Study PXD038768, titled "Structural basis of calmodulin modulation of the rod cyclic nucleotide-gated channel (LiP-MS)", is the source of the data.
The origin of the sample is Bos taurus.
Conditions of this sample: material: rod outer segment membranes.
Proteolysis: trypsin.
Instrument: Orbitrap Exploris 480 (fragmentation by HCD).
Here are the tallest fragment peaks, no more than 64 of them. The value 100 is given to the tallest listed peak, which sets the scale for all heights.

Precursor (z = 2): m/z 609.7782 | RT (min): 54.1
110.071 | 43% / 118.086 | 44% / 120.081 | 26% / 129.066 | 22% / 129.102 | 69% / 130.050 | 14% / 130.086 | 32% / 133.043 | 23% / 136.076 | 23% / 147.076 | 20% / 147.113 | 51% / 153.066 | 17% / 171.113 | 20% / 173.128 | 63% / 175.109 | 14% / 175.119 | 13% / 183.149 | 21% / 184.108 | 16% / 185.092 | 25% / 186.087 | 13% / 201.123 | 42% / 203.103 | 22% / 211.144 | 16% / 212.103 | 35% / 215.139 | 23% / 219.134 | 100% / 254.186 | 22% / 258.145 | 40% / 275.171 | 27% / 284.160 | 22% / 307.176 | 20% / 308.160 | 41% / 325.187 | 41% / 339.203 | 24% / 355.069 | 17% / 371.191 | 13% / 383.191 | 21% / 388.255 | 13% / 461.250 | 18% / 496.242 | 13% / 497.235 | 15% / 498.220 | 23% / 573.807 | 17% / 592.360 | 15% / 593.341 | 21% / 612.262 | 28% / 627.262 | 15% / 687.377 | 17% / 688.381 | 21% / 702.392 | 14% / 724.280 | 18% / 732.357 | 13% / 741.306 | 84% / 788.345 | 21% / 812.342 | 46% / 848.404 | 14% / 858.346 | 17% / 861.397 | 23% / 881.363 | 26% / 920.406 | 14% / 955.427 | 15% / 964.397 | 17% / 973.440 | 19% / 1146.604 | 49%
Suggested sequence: NPLGDDEASTTV (99%)
Chemical formula: C49H79N13O23
Mass error: +0.6 ppm
Intensity explained: 36%
Bonds covered: 8 of 11
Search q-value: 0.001
Protein: Rhodopsin (RHO, P02699)
Species: Bos taurus
Observed mass: 1217.542 Da
Explained peaks:
110.071 | 43% ? / 118.086 | 44% y1 / 120.081 | 26% ? / 129.066 | 22% ? / 129.102 | 69% ? / 130.050 | 14% ? / 130.086 | 32% ? / 133.043 | 23% ? / 136.076 | 23% ? / 147.076 | 20% ? / 147.113 | 51% ? / 153.066 | 17% ? / 171.113 | 20% ? / 173.128 | 63% ? / 175.109 | 14% ? / 175.119 | 13% ? / 183.149 | 21% ? / 184.108 | 16% a2 / 185.092 | 25% ? / 186.087 | 13% ? / 201.123 | 42% y2-18 / 203.103 | 22% ? / 211.144 | 16% ? / 212.103 | 35% b2 / 215.139 | 23% ? / 219.134 | 100% y2 / 254.186 | 22% ? / 258.145 | 40% ? / 275.171 | 27% ? / 284.160 | 22% ? / 307.176 | 20% b3-18 / 308.160 | 41% b3-17 / 325.187 | 41% b3 / 339.203 | 24% ? / 355.069 | 17% ? / 371.191 | 13% ? / 383.191 | 21% internal PLGD / 388.255 | 13% ? / 461.250 | 18% ? / 496.242 | 13% ? / 497.235 | 15% b5 / 498.220 | 23% internal PLGDD / 573.807 | 17% ? / 592.360 | 15% ? / 593.341 | 21% ? / 612.262 | 28% b6 / 627.262 | 15% internal PLGDDE / 687.377 | 17% ? / 688.381 | 21% ? / 702.392 | 14% ? / 724.280 | 18% b7-17 / 732.357 | 13% ? / 741.306 | 84% b7 / 788.345 | 21% ? / 812.342 | 46% b8 / 848.404 | 14% ? / 858.346 | 17% ? / 861.397 | 23% ? / 881.363 | 26% b9-18 / 920.406 | 14% ? / 955.427 | 15% ? / 964.397 | 17% ? / 973.440 | 19% ? / 1146.604 | 49% ?